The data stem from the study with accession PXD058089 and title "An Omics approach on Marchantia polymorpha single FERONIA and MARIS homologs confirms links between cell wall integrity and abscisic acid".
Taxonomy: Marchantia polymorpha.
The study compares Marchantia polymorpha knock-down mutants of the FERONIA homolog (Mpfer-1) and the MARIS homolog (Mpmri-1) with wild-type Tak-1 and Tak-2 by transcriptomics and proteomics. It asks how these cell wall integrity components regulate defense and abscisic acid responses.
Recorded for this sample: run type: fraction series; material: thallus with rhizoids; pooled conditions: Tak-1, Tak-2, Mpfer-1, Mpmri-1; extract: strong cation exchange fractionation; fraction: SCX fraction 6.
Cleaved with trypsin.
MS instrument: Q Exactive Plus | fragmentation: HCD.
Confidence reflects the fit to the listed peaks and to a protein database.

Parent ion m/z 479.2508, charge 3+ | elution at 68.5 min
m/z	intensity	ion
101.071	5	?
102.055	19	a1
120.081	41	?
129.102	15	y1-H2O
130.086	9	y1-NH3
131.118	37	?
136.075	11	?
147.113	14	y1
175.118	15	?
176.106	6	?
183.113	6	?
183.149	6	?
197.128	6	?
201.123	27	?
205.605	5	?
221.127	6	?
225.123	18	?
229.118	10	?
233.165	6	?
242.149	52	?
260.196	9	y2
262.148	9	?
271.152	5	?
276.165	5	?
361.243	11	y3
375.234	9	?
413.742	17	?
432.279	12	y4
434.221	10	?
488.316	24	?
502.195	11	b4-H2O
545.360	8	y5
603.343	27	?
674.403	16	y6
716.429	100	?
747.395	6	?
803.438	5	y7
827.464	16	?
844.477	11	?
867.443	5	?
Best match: EKDM[Oxidation]LEELATLK (99%)
Mods: oxidation on M4
Molecular formula: C61H106N14O23S
Calculated monoisotopic mass: 1434.7276 Da
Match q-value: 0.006
Source protein: Kinesin-like calmodulin-binding protein (AXG93_4225s1170, A0A176WSK4)